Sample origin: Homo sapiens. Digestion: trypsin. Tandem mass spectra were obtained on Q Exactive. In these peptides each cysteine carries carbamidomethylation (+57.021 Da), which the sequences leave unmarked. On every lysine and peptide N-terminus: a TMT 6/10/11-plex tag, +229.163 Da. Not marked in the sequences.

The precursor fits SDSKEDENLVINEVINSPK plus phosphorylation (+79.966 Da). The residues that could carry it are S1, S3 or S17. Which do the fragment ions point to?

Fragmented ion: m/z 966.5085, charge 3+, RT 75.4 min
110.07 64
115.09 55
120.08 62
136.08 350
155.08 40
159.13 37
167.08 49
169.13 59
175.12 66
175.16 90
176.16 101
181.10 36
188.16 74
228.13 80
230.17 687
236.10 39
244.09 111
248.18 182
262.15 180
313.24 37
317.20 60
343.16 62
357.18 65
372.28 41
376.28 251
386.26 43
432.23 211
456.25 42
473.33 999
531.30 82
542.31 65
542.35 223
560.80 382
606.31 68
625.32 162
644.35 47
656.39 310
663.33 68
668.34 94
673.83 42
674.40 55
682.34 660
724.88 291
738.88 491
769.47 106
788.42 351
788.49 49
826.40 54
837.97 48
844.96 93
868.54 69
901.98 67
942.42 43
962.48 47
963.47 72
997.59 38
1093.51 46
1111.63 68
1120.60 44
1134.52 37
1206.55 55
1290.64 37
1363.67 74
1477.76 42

A modification at S17 accounts for b(6)++ at 560.80, b(8)++ at 682.34 and b(9)++ at 738.88, whereas one at S3 does not. Placement on S17 fits b(6)++ at 560.80, b(8)++ at 682.34 and b(9)++ at 738.88; placement on S1 does not. The modification resides on S17; written in full, SDSKEDENLVINEVINS[Phospho]PK.

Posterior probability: 99%
Annotated peaks:
y(2): 473.33
intact tag: 230.17
b(8)++: 682.34
b(9)++: 738.88
b(6)++: 560.80
b(10)++: 788.42
y(4)-H3PO4: 656.39
y(1): 376.28
y(3)-H3PO4: 542.35
b(2): 432.23
b(7)++: 625.32
internal EN: 244.09
y(5)-H3PO4: 769.47
b(11)++: 844.96
internal NL: 228.13
b(8): 1363.67
y(6)-H3PO4: 868.54
y(8)-H3PO4: 1111.63
b(12)++: 901.98
internal ENL: 357.18
internal NEV: 343.16
b(1): 317.20
b(6): 1120.60
internal ENLV: 456.25
b(8)-NH3++: 673.83
y(7)-H3PO4: 997.59